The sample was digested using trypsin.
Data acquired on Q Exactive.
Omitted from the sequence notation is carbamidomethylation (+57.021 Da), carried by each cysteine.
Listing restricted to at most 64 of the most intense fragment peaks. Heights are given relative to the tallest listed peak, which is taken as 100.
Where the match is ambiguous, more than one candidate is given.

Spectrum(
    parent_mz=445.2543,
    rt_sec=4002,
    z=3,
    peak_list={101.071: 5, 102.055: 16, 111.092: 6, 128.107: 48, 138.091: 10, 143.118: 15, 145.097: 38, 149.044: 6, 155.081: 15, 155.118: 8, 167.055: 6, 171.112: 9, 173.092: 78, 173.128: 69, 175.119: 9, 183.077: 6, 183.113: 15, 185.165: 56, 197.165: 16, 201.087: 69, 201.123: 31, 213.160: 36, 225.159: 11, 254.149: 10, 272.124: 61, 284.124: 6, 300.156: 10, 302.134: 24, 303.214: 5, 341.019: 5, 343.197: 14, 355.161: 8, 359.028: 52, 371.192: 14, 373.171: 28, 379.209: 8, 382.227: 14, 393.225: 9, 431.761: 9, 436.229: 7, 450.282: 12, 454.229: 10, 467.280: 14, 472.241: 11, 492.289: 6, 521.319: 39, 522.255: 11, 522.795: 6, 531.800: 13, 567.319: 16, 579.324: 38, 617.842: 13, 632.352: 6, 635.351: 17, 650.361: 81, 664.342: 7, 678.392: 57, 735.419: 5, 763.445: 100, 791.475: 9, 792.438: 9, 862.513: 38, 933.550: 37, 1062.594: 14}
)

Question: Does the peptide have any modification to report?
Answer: No, there is none to report.

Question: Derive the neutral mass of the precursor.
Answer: The calculation (m/z − 1.00728) × 3 returns 1332.741 Da.

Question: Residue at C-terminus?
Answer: Lysine, K.

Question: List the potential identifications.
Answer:
#1 VTAEAVIEAFRK (prob. 99%)

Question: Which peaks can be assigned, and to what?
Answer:
imm. E: 102.055
a2: 173.128
b2-H2O: 183.113
b2: 201.123
b3-H2O: 254.149
internal AEA: 272.124
internal TAE-H2O: 284.124
internal EAV: 300.156
internal TAE: 302.134
y2: 303.214
internal AEAV: 371.192
internal TAEA: 373.171
y6++: 382.227
y7++: 431.761
y3: 450.282
b5-H2O: 454.229
y8++: 467.280
b5: 472.241
y4: 521.319
y9-H2O++: 522.795
y9++: 531.800
y10++: 567.319
y11++: 617.842
y5-H2O: 632.352
y5: 650.361
y6: 763.445
y7: 862.513
y8: 933.550
y9: 1062.594
Apparently also in the isolation window: VLVSIFGR (2+, m/z 445.78): y1 175.119, b2 213.160, y3 379.209, y4 492.289, y5 579.324, y6 678.392, y7 791.475